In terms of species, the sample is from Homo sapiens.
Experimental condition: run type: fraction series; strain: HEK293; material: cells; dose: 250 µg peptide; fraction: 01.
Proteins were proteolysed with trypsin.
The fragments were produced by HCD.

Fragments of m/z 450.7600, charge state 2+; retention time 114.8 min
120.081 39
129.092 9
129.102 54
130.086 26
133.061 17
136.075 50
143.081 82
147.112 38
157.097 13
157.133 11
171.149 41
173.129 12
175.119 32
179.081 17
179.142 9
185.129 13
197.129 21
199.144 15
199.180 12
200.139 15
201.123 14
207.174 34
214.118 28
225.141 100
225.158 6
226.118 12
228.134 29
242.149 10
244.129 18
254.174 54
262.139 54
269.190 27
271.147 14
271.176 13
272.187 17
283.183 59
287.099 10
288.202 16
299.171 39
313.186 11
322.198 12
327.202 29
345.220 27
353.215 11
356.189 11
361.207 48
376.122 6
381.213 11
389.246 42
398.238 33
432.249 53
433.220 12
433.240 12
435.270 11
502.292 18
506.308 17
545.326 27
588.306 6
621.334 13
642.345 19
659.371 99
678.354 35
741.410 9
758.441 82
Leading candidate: [Carbamyl]-VVNLAVDK, probability 0.99
Modified residues: carbamylation on the N-terminus; Chemical formula: C39H69N11O13; Error: -2.4 ppm; Matched intensity: 42%; Organism: Homo sapiens; Neutral mass: 899.505 Da; Residues the ladder does not order: none
Marked peaks:
659.371: y6
758.441: y7
143.081: b1
262.139: y2
129.102: y1-H2O
432.249: y4
361.207: y3
299.171: int(NLA)
147.112: y1
398.238: int(VNLA)
327.202: int(VNL)
545.326: y5
130.086: y1-NH3
642.345: y6-NH3
244.129: y2-H2O
356.189: b3
242.149: b2
741.410: y7-NH3